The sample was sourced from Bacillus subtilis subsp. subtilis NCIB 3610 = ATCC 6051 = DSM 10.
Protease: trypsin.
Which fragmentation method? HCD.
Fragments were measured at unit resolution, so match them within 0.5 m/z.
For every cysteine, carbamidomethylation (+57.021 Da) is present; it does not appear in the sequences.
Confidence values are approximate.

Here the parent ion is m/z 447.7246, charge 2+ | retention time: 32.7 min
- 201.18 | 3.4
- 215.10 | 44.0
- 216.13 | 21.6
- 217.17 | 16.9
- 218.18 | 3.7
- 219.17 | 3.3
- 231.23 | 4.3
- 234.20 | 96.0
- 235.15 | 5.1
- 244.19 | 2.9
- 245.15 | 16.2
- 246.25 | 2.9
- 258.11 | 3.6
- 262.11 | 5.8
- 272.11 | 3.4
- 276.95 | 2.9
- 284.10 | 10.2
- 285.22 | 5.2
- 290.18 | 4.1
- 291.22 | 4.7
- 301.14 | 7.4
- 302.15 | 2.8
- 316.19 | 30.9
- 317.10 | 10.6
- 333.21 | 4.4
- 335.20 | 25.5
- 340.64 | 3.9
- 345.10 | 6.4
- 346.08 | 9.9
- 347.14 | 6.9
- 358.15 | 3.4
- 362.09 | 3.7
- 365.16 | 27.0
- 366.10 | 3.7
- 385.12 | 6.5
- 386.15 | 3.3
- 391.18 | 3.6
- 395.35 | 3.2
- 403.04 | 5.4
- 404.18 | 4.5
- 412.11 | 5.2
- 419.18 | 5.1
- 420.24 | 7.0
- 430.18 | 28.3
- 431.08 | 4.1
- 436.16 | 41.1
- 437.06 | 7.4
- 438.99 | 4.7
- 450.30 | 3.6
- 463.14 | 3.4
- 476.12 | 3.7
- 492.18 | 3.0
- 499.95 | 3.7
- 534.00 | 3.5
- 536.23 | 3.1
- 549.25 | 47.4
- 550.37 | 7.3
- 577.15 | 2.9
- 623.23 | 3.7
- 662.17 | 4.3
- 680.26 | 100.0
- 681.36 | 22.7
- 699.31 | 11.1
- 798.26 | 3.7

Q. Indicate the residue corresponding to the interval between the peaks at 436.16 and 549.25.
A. Difference 113.09, in line with leucine or isoleucine (L/I) (residue mass 113.08).

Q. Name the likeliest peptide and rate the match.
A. DVMLAMSK - high, 99%

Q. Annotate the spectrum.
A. 680.26 [y6] | 234.20 [y2] | 549.25 [y5] | 215.10 [b2] | 436.16 [y4] | 365.16 [y3] | 681.36 [y6 M+1] | 346.08 [b3] | 437.06 [y4 M+1] | 550.37 [y5 M+1] | 419.18 [y4-NH3] | 366.10 [y3 M+1]

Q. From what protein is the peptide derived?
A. Putative DNA-3-methyladenine glycosylase YfjP (yfjP, O31544), residues 262 to 269.

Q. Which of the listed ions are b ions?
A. b2 and b3.